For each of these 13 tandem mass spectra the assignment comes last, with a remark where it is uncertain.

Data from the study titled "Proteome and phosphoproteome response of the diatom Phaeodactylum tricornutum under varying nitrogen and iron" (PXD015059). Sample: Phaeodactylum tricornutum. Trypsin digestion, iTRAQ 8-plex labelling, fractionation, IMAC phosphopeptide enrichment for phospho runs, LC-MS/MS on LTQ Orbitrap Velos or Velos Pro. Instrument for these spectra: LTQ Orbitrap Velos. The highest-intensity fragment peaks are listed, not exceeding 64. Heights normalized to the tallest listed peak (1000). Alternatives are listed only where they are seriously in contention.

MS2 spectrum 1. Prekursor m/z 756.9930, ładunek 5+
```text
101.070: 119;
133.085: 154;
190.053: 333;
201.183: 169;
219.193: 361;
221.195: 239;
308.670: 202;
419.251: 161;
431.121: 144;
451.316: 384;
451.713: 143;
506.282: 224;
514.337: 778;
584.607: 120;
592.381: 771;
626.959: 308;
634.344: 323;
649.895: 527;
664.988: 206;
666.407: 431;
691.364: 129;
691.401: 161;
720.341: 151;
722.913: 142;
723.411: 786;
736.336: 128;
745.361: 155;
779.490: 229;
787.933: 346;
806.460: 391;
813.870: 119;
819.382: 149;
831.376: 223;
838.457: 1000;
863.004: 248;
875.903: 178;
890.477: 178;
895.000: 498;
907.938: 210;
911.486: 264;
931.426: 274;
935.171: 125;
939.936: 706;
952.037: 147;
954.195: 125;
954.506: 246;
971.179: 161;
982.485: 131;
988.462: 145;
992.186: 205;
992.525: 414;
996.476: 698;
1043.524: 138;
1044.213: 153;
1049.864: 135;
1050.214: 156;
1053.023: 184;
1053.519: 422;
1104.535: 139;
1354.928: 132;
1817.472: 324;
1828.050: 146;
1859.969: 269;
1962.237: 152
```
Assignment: (itraq8)-GGSQGDGGGAADRVM(ox)NQLLTEM(ox)DGVGSK(itraq8)K(itraq8) at M+1 0.99
What each peak is:
  838.46 y10^2
  723.41 y8^2
  514.34 y4^2
  592.38 y6^2
  939.94 b17^2
  996.48 b18^2
  649.90 y7^2
  895.00 y11^2
  1053.52 b19^2 13C
  992.53 y23^3 13C
  806.46 y10-CH4SO^2
  451.32 y1
  787.93 y9^2
  634.34 b4
  931.43 b17-NH3^2
  911.49 y19^3
  863.00 y11-CH4SO^2
  506.28 b3
  992.19 y23^3
  1053.02 b19^2
  875.90 b16^2
  419.25 b2
  745.36 b14^2
  691.36 b5
  935.17 y20^3
  101.07 Imm-Q

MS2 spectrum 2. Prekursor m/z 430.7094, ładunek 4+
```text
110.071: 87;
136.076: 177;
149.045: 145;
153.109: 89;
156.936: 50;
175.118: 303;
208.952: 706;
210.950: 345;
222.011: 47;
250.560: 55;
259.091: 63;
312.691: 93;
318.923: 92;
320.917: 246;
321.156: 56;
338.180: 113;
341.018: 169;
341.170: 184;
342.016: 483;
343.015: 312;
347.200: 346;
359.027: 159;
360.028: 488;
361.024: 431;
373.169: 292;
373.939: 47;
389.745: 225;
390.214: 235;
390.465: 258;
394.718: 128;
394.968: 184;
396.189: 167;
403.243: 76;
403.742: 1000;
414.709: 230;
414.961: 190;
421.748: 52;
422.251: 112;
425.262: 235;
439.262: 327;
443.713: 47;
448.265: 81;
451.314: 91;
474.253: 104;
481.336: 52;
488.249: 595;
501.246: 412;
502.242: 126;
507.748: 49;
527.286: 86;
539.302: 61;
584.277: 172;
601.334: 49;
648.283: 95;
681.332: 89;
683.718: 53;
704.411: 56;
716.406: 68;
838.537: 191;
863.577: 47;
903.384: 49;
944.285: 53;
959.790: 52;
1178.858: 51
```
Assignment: (itraq8)-YRS(ph)LAPM(ox)YYR 0.98
What each peak is:
  403.74 b4-H3PO4^2
  488.25 b5^2
  501.25 y3
  347.20 b3-H3PO4^2
  439.26 b5-H3PO4^2
  175.12 y1
  373.17 y5^2
  414.71 precursor-CH4SO^4
  414.96 precursor-CH4SO^4 13C
  341.17 y5-CH4SO^2
  136.08 Imm-Y
  584.28 y4-CH4SO
  396.19 b3^2
  502.24 y3 13C
  338.18 y2
  648.28 y4
  312.69 b2^2
  681.33 y5-CH4SO
  321.16 y2-NH3

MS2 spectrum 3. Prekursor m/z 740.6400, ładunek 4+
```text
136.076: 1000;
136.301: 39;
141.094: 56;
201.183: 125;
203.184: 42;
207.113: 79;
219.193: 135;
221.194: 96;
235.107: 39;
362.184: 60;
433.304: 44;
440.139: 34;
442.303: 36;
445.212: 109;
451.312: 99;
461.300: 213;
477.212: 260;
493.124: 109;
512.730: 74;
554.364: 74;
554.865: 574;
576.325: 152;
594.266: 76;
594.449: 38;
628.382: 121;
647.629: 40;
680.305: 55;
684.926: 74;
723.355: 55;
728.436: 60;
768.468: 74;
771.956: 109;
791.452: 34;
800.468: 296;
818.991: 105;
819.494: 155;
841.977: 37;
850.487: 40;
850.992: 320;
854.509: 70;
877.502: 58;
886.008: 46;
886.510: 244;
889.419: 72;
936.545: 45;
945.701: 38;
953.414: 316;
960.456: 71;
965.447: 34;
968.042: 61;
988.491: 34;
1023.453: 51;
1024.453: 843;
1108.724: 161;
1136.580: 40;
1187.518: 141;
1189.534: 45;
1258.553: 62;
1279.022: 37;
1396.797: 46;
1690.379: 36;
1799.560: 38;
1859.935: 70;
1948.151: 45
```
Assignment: (itraq8)-GVDM(ox)DDAYATGSSLM(ox)PQK(itraq8)K(itraq8) at M+1 0.99
What each peak is:
  136.08 Imm-Y
  1024.45 b7
  554.87 y4^2
  850.99 y10^2
  953.41 b6
  800.47 y9^2
  886.51 y11^2
  461.30 b2
  1108.72 y4
  819.49 y10-CH4SO^2 13C
  576.33 b3
  1187.52 b8
  628.38 y5^2
  445.21 int. SLM(ox)P
  493.12 int. DM(ox)DD
  771.96 y8^2
  818.99 y10-CH4SO^2
  451.31 y1
  207.11 int. AY-CO
  768.47 y9-CH4SO^2
  684.93 y6^2
  889.42 b6-CH4SO
  960.46 b7-CH4SO
  854.51 y11-CH4SO^2
  1258.55 b9
  968.04 y12^2
  728.44 y7^2
  877.50 y11-H2O^2
  723.36 b4
  433.30 a2
  235.11 int. AY
  841.98 y10-H2O^2
  442.30 y2^2
  791.45 y9-H2O^2

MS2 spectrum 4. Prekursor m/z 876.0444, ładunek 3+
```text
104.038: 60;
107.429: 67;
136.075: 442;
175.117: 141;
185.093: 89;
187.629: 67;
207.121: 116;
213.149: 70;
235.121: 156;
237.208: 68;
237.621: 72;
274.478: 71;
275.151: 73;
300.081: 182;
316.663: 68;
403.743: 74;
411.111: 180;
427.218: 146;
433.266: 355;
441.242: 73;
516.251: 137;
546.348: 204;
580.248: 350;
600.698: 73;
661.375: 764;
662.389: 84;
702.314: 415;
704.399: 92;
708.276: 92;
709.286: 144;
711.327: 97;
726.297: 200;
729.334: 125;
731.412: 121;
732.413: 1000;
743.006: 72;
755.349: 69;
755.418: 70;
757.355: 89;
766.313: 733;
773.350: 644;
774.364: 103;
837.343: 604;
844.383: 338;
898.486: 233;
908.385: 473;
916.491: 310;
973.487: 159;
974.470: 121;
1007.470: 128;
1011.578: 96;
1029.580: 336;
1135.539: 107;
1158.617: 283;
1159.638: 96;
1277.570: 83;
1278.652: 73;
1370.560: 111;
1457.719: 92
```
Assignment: (itraq8)-QLDAPSLEDS(ph)DYAAGEGSM(ox)NR 0.95
What each peak is:
  732.41 b4
  661.38 b3
  766.31 y7
  773.35 y8-CH4SO
  837.34 y8
  908.39 y9
  136.08 Imm-Y
  702.31 y7-CH4SO
  433.27 b1
  580.25 y5
  844.38 y9-CH4SO
  1029.58 b7
  916.49 b6
  1158.62 b8
  898.49 b6-H2O
  546.35 b2
  427.22 int. PSLE
  709.29 y6
  175.12 y1
  516.25 y5-CH4SO
  774.36 y8-CH4SO 13C
  1011.58 b7-H2O
  1159.64 b8 13C
  185.09 int. PS
  662.39 b3 13C

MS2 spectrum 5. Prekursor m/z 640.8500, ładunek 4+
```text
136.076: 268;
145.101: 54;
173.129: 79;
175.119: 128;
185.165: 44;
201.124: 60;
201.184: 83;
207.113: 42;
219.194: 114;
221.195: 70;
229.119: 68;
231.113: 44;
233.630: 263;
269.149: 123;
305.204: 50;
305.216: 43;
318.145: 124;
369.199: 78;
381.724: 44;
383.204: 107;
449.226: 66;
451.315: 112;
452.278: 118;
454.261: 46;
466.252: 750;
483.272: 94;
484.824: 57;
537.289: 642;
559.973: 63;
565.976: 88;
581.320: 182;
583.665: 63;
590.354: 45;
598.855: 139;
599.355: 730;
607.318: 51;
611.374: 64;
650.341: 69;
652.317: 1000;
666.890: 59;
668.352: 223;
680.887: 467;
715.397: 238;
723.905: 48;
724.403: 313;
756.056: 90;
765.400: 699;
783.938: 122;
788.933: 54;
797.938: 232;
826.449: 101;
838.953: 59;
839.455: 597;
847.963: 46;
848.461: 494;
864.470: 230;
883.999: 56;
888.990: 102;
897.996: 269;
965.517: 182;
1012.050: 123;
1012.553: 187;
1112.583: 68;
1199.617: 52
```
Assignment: (itraq8)-FESPK(itraq8)YSFTVIDAPGHR at M+1 0.99
What each peak is:
  652.32 y6
  466.25 y4
  599.36 b5^2
  765.40 b4
  537.29 y5
  839.46 b9-H2O^2
  848.46 b9^2
  680.89 b6^2
  724.40 b7^2
  898.00 b10^2
  136.08 Imm-Y
  233.63 y4^2
  715.40 b7-H2O^2
  797.94 b8^2
  864.47 y8
  668.35 b3
  1012.55 b12^2 13C
  581.32 b2
  965.52 y9
  175.12 y1
  318.15 y6-NH3^2
  1012.05 b12^2
  269.15 y5^2
  452.28 b1
  383.20 y7^2
  888.99 b10-H2O^2
  173.13 int. TV-CO
  369.20 y3
  650.34 b3-H2O
  229.12 int. ID
  1112.58 y10
  449.23 y4-NH3
  201.12 int. TV
  788.93 b8-H2O^2
  1199.62 y11
  590.35 b5-H2O^2
  305.22 cleaved tag

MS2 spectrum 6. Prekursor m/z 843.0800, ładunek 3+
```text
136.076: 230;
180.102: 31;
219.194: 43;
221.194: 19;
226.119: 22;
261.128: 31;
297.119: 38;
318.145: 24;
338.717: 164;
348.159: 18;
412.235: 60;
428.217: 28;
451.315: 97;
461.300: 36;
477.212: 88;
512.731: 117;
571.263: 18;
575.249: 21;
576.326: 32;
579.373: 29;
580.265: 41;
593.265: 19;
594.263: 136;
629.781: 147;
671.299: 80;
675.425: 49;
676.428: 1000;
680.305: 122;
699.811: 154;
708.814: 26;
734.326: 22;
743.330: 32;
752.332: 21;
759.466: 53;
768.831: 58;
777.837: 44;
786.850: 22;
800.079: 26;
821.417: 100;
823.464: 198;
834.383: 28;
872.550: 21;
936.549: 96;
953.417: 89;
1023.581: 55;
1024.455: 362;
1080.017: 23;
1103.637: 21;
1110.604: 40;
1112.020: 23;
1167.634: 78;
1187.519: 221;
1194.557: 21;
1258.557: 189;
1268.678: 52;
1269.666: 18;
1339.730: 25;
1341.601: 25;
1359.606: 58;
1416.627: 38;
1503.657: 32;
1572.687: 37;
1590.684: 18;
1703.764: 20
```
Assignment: (itraq8)-GVDM(ox)DDAYATGSSLM(ox)PQK(itraq8) at M+1 0.99
What each peak is:
  676.43 y3
  1024.46 b7
  136.08 Imm-Y
  1187.52 b8
  823.46 y4
  1258.56 b9
  338.72 y3^2
  821.42 precursor-CH4SO^3
  451.32 y1
  936.55 y5
  953.42 b6
  1167.63 y8
  412.24 y4^2
  1359.61 b10
  1023.58 y6
  759.47 y4-CH4SO
  1268.68 y9
  1110.60 y7
  1416.63 b11
  1572.69 b13-H2O
  461.30 b2
  1503.66 b12
  576.33 b3
  261.13 int. LM(ox)
  579.37 y2
  1339.73 y10
  1341.60 b10-H2O
  226.12 int. PQ
  872.55 y5-CH4SO
  1103.64 y8-CH4SO
  1194.56 b9-CH4SO
  1703.76 b14
  1269.67 y9 13C
  348.16 int. SLM(ox)
  1590.68 b13

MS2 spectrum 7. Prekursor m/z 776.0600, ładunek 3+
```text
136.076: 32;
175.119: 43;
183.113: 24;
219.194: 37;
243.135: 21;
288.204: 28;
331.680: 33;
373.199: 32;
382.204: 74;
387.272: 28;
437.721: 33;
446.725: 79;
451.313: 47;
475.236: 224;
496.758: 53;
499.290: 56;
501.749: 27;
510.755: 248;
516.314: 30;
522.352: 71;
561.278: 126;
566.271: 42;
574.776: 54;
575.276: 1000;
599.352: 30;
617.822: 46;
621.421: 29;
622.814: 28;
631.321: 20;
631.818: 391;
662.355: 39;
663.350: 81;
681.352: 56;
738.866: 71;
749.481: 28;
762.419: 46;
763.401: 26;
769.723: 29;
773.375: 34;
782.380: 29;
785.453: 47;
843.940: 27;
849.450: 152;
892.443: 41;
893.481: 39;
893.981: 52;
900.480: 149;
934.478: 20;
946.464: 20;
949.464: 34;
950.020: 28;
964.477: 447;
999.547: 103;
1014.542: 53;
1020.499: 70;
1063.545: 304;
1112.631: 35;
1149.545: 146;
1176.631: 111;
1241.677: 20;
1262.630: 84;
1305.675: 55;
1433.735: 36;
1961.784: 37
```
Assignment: (itraq8)-GHYTEGAELVDSVM(ox)EVIR at M+1 0.99
What each peak is:
  575.28 b8^2
  964.48 y8
  631.82 b9^2
  1063.55 y9
  510.76 b7^2
  475.24 b6^2
  849.45 y7
  900.48 y8-CH4SO
  1149.55 b8
  1176.63 y10
  999.55 y9-CH4SO
  1262.63 b9
  663.35 y5
  446.73 b5^2
  382.20 b4^2
  738.87 b11^2
  1020.50 b7
  681.35 b10^2
  499.29 b2
  1305.68 y11
  785.45 y7-CH4SO
  762.42 y6
  175.12 y1
  566.27 b8-H2O^2
  892.44 b5
  662.36 b3
  1433.74 y13
  1112.63 y10-CH4SO
  773.38 b12-H2O^2
  949.46 b6
  331.68 b3^2
  437.72 b5-H2O^2
  136.08 Imm-Y
  373.20 b4-H2O^2
  516.31 y4
  599.35 y5-CH4SO
  769.72 precursor-H2O^3
  782.38 b12^2
  622.81 b9-H2O^2
  387.27 y3
  288.20 y2
  501.75 b7-H2O^2
  763.40 b4
  243.14 int. EL
  946.46 y8-H2O
  1241.68 y11-CH4SO

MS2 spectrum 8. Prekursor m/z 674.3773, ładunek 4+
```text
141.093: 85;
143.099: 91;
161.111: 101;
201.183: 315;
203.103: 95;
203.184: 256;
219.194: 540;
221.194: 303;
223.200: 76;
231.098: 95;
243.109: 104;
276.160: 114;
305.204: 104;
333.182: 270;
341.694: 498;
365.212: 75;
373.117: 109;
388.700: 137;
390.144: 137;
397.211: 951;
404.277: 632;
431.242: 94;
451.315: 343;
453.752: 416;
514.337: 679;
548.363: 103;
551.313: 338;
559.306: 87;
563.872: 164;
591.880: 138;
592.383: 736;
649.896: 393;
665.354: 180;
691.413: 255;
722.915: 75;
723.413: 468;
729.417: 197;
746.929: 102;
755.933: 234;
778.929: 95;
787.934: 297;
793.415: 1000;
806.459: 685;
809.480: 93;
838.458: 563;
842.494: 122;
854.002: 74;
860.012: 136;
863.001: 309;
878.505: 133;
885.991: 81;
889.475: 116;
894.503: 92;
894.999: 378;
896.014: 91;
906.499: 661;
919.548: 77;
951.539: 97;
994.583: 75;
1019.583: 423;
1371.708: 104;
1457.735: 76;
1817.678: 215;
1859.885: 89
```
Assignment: (itraq8)-VM(ox)NQLLTEM(ox)DGVGSK(itraq8)K(itraq8) 0.99
What each peak is:
  793.42 b4
  592.38 y6^2
  806.46 y10-CH4SO^2
  514.34 y4^2
  906.50 b5
  404.28 b1
  838.46 y10^2
  723.41 y8^2
  1019.58 b6
  649.90 y7^2
  895.00 y11^2
  451.32 y1
  551.31 b2
  863.00 y11-CH4SO^2
  787.93 y9^2
  691.41 y8-CH4SO^2
  755.93 y9-CH4SO^2
  729.42 b4-CH4SO
  665.35 b3
  563.87 y5^2
  390.14 int. M(ox)NQ
  878.51 a5
  842.49 b5-CH4SO
  889.48 b5-NH3
  243.11 int. NQ
  951.54 y12^2
  778.93 y9-H2O^2
  231.10 int. TE
  203.10 int. TE-CO
  559.31 y10^3
  885.99 y11-H2O^2
  919.55 y12-CH4SO^2

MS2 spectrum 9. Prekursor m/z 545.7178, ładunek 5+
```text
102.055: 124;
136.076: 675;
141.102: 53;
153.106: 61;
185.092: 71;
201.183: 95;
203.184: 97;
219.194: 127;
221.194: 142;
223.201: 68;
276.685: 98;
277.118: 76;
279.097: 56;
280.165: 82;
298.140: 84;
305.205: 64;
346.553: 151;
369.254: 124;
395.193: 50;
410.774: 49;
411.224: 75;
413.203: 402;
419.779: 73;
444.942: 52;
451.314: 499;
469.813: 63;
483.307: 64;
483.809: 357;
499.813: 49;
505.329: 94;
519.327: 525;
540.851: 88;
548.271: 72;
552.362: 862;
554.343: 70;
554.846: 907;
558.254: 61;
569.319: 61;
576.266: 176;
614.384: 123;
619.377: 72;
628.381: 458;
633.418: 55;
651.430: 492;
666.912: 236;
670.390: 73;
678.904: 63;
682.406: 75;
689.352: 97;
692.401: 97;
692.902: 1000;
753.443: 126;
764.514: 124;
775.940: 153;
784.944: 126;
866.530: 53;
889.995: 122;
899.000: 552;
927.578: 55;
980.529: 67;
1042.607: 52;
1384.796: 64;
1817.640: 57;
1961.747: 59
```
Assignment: (itraq8)-K(itraq8)TQAAFEPSLDYIVTK(itraq8) at M+1 0.99
What each peak is:
  692.90 b7^2
  554.85 b5^2
  552.36 y2
  136.08 Imm-Y
  899.00 b11^2
  519.33 b4^2
  451.31 y1
  651.43 y3
  628.38 b6^2
  413.20 int. PSLD
  483.81 b3^2
  576.27 int. PSLDY
  775.94 b9-H2O^2
  784.94 b9^2
  764.51 y4
  102.06 Imm-E
  369.25 b1^2
  890.00 b11-H2O^2
  276.69 y2^2
  689.35 int. PSLDYI
  277.12 int. FE
  670.39 y9^2
  419.78 b2^2
  619.38 b6-H2O^2
  185.09 int. PS
  980.53 b12^2
  305.21 cleaved tag
  1384.80 b7
  279.10 int. DY
  633.42 y3-H2O
  927.58 y5
  1042.61 y6
  410.77 b2-H2O^2

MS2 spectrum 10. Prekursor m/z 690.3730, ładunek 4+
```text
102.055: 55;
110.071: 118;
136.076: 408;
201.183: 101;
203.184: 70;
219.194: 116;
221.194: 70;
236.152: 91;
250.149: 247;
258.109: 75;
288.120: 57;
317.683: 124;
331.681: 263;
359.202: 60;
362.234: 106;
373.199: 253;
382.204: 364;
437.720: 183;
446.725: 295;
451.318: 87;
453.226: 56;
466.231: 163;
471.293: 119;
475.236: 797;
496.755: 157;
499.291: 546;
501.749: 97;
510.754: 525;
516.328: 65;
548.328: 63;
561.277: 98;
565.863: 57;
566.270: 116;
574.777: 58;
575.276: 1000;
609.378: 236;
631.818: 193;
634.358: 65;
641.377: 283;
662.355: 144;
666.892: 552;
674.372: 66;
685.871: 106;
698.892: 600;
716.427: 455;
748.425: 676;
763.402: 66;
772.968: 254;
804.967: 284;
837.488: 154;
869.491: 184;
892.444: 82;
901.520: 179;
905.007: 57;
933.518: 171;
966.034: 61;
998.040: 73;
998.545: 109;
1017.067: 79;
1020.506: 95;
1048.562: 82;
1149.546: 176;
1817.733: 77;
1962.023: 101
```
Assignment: (itraq8)-GHYTEGAELVDSVM(ox)EVIRK(itraq8) at M+1 0.99
What each peak is:
  575.28 b8^2
  475.24 b6^2
  748.43 y10^2
  698.89 y9^2
  666.89 y9-CH4SO^2
  499.29 b2
  510.75 b7^2
  716.43 y10-CH4SO^2
  136.08 Imm-Y
  382.20 b4^2
  446.73 b5^2
  804.97 y11^2
  641.38 y8^2
  331.68 b3^2
  772.97 y11-CH4SO^2
  373.20 b4-H2O^2
  250.15 b2^2
  609.38 y8-CH4SO^2
  631.82 b9^2
  869.49 y12^2
  437.72 b5-H2O^2
  901.52 y14-CH4SO^2
  1149.55 b8
  933.52 y14^2
  466.23 b6-H2O^2
  837.49 y12-CH4SO^2
  662.36 b3
  471.29 a2
  110.07 Imm-H
  566.27 b8-H2O^2
  998.55 y15^2 13C
  362.23 b1
  685.87 precursor-NH3^4
  501.75 b7-H2O^2
  1020.51 b7
  451.32 y1
  892.44 b5
  1048.56 y16^2
  258.11 int. EGA
  998.04 y15^2
  763.40 b4
  516.33 y6-CH4SO^2
  634.36 a3
  548.33 y6^2
  966.03 y15-CH4SO^2
  905.01 y13^2
  288.12 int. TEG
  102.06 Imm-E

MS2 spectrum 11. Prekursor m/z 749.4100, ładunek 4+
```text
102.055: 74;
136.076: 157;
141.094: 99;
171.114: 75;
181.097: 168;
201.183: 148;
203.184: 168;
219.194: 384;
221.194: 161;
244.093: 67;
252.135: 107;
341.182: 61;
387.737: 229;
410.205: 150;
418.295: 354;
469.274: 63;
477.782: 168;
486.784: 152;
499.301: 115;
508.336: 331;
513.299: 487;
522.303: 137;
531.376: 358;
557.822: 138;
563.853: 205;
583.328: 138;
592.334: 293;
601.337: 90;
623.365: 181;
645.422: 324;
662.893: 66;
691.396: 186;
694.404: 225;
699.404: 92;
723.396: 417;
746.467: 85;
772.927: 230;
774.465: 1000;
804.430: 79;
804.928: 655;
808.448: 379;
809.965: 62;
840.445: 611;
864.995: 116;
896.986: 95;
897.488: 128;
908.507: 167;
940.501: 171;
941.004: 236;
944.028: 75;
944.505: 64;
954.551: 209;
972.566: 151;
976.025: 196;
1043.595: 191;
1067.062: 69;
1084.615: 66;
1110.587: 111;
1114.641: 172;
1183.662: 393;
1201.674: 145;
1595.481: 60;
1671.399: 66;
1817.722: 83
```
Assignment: (itraq8)-IINEPTAASLAYGM(ox)DK(itraq8)ADGK(itraq8) at M+1 0.99
What each peak is:
  774.47 b4
  804.93 y9^2
  840.45 y10^2
  723.40 y8^2
  1183.66 b9-H2O
  808.45 y10-CH4SO^2
  531.38 b2
  418.30 b1
  508.34 y2
  645.42 b3
  941.00 y12^2 13C
  772.93 y9-CH4SO^2
  694.40 y4
  954.55 b6-H2O
  563.85 y5^2
  976.03 y13^2
  1043.60 b7
  691.40 y8-CH4SO^2
  623.37 y3
  1114.64 b8
  940.50 y12^2
  908.51 y12-CH4SO^2
  136.08 Imm-Y
  972.57 b6
  1201.67 b9
  897.49 y11^2 13C
  865.00 y11-CH4SO^2
  1110.59 y16^2
  896.99 y11^2
  746.47 a4
  944.03 y13-CH4SO^2
  102.06 Imm-E
  244.09 int. NE
  341.18 int. PTAA

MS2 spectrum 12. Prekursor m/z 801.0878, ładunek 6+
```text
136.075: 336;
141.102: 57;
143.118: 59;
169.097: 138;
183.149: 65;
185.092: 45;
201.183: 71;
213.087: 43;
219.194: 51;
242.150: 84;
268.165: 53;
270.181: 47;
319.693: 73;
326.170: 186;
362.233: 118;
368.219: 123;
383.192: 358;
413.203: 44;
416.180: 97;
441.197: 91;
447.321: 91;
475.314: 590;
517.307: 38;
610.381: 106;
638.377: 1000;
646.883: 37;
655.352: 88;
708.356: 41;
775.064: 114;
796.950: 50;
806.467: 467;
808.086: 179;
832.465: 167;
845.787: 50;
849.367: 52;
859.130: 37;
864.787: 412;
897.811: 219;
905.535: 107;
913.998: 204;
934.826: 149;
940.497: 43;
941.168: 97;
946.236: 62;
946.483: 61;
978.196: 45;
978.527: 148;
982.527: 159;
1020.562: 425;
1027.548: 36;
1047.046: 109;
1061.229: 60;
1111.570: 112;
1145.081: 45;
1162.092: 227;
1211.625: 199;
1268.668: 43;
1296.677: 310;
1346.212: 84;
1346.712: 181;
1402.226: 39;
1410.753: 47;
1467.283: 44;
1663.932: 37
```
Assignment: (itraq8)-GIYPAVDPLDSTSTM(ox)LQVGIVTEEHYATAENVK(itraq8)ETLQR at M+1 0.75; (itraq8)-GIYPAVDP(ox)LDSTSTMLQVGIVTEEHYATAENVK(itraq8)ETLQR at M+1 0.15; (itraq8)-GIYPAVDPLDSTSTM(ox)LQ(deam)VGIVTEEHYATAENVK(itraq8)ETLQR 0.10
What each peak is (best match):
  638.38 b3
  475.31 b2
  806.47 b5
  1020.56 b7
  864.79 y20^3
  383.19 int. PAVD
  136.08 Imm-Y
  1296.68 y20^2
  1162.09 y17^2
  897.81 y21^3
  914.00 y13^2
  1211.63 y18^2
  326.17 int. DPL
  1346.71 y21^2 13C
  808.09 y18^3
  832.47 y12^2
  982.53 y14^2
  978.53 y23^3 13C
  169.10 int. PA
  362.23 b1
  775.06 y17^3
  1111.57 y16^2
  1047.05 y15^2
  905.54 b6
  610.38 a3
  416.18 int. TAEN
  447.32 a2
  441.20 int. DPLD
  655.35 y14^3
  1346.21 y21^2
  242.15 int. LQ
  141.10 int. PA-CO
  268.17 int. PAV
  796.95 y11^2
  845.79 y19^3
  270.18 int. VGI
  978.20 y23^3
  185.09 int. DP-CO
  413.20 int. PLDS
  940.50 y22^3
  213.09 int. DP
  517.31 y4
  1663.93 y12

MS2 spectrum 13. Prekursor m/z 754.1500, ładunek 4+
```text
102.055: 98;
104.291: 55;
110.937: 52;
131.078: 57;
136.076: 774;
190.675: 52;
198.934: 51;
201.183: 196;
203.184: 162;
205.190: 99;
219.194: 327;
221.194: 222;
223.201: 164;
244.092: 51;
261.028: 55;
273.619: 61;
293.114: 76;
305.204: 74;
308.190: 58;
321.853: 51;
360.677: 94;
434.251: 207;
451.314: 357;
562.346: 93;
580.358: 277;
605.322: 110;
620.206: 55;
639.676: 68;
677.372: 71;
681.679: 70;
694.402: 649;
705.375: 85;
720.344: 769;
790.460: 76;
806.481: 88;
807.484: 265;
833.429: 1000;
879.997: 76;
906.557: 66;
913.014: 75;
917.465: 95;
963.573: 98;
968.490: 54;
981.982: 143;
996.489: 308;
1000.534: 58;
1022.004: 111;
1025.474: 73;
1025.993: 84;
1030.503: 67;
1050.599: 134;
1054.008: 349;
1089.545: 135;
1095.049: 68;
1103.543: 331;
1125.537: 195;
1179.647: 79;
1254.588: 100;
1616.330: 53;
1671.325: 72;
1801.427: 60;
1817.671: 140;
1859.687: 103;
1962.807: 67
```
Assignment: (itraq8)-EGNDLYEEM(ox)K(itraq8)ESGVINEK(itraq8) at M+1 0.99
What each peak is:
  833.43 b5
  136.08 Imm-Y
  720.34 b4
  694.40 y3
  451.31 y1
  1054.01 b13^2
  1103.54 b14^2
  996.49 b6
  580.36 y2
  807.48 y4
  434.25 b1
  1125.54 b7
  981.98 b11^2
  1050.60 y7
  605.32 b3
  1254.59 b8
  102.06 Imm-E
  963.57 y6
  917.47 b10^2
  562.35 y2-H2O
  806.48 y9^2
  1179.65 y8
  293.11 int. YE
  790.46 y4-NH3
  880.00 y10^2
  677.37 y3-NH3
  906.56 y5
  1000.53 y12-NH3^2
  968.49 a6
  244.09 int. NE